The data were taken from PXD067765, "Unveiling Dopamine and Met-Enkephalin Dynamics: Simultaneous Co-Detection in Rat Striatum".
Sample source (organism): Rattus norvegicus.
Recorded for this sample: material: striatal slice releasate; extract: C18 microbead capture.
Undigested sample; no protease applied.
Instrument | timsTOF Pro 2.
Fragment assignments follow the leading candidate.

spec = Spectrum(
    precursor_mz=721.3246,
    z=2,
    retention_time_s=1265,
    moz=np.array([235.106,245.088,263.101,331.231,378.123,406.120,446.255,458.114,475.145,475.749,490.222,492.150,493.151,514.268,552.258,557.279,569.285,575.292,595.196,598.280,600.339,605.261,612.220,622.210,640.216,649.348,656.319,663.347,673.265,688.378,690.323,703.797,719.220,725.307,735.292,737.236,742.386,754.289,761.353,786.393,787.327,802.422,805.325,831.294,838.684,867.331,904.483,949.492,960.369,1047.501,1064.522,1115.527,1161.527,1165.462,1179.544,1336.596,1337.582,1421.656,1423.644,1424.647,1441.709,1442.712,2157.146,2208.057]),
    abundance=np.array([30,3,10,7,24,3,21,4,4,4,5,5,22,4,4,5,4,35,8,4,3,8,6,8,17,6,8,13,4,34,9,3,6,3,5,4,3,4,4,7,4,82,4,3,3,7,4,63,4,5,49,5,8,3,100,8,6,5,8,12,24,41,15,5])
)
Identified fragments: 235.11 a2, 245.09 b2-H2O, 263.10 b2, 331.23 y3, 378.12 b3, 446.26 y4, 475.15 b4-H2O, 490.22 int DFNL, 493.15 b4, 557.28 y5-H2O, 575.29 y5, 612.22 a5, 622.21 b5-H2O, 640.22 b5, 688.38 y6, 737.24 b6-NH3, 802.42 y7, 867.33 b7, 949.49 y8, 1047.50 y9-NH3, 1064.52 y9, 1161.53 y10-H2O, 1179.54 y10
Putative peptide: DFDDFNLEDALK (prob. 0.99)
Error: -4.3 ppm; Matched intensity: 66%; Cleavages seen: 8 of 11; Measured neutral mass: 1440.635 Da; Residues the ladder does not order: D1-F2, A10-K12